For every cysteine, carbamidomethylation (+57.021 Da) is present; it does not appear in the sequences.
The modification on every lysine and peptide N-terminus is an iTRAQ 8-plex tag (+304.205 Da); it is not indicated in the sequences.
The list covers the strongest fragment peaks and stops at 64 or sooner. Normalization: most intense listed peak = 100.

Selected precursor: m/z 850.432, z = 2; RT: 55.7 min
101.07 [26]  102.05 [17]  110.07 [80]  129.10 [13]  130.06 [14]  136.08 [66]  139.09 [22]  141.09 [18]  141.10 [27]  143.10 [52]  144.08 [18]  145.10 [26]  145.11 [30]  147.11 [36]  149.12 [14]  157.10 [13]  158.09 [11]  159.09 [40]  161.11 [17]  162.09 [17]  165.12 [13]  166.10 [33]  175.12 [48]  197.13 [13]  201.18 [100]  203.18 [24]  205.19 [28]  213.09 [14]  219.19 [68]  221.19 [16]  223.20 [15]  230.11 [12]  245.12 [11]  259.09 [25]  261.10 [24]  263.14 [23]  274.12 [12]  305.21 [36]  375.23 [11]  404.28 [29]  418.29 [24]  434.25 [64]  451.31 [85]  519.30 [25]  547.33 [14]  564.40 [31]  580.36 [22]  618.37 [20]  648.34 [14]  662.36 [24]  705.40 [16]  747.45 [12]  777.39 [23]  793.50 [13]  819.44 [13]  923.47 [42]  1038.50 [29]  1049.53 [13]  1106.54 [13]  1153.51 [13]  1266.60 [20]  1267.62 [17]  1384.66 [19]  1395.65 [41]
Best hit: unassigned

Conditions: The protein sample was treated with trypsin for digestion. The data come from Q Exactive.